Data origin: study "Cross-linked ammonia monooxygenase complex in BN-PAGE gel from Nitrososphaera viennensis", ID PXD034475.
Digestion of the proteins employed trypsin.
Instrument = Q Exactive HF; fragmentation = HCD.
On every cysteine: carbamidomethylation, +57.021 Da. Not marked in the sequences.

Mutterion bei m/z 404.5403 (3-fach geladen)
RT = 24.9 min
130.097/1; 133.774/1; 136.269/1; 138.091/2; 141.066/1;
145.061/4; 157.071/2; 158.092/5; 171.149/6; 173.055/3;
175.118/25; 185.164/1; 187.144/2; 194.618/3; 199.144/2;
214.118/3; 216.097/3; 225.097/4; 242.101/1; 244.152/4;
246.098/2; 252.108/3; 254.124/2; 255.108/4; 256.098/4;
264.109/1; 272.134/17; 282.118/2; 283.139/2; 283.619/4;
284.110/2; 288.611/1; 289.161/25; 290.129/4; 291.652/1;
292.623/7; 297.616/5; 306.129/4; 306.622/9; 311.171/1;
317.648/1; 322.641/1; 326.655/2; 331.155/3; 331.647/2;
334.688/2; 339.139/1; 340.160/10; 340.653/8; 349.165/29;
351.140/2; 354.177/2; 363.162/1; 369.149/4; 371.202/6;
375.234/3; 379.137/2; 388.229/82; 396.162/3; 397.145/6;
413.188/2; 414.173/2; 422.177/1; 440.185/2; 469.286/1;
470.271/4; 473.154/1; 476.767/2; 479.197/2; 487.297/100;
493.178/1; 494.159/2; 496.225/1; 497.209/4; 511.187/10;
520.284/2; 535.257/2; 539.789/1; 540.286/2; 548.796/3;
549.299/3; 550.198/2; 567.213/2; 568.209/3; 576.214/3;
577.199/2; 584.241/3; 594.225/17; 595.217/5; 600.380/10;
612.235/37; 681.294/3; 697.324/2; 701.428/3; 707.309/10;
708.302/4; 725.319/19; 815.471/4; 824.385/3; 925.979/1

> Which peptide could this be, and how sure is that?
N[+0.9840]GSHNTLVVNR - confident, 99%

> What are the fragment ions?
* 175.12 = y1 +R
* 289.16 = y2 +N
* 388.23 = y3 +V
* 194.62 = y3++
* 487.30 = y4 +V
* 244.15 = y4++
* 600.38 = y5 +L
* 701.43 = y6 +T
* 815.47 = y7 +N
* 476.77 = y8++ +H
* 520.28 = y9++ +S
* 548.80 = y10++ +G
* 173.06 = b2 +N[+0.9840]G
* 397.15 = b4 +SH
* 511.19 = b5 +N
* 256.10 = b5++
* 612.24 = b6 +T
* 306.62 = b6++
* 725.32 = b7 +L
* 363.16 = b7++
* 824.39 = b8 +V
* 158.09 = y1-NH3
* 272.13 = y2-NH3
* 371.20 = y3-NH3
* 469.29 = y4-H2O
* 470.27 = y4-NH3
* 539.79 = y10-H2O++
* 540.29 = y10-NH3++
* 379.14 = b4-H2O
* 493.18 = b5-H2O
* 494.16 = b5-NH3
* 594.23 = b6-H2O
* 297.62 = b6-H2O++
* 707.31 = b7-H2O
* 145.06 = a2
* 369.15 = a4
* 584.24 = a6
* 697.32 = a7
* 171.15 = internal VV-CO
* 199.14 = internal VV
* 214.12 = internal VN
* 216.10 = internal NT
* 225.10 = internal SH
* 252.11 = internal HN
* 264.11 = internal GSH-H2O
* 282.12 = internal GSH
* 339.14 = internal SHN
* 396.16 = internal GSHN
* 440.19 = internal SHNT
* 549.30 = y10++ isotope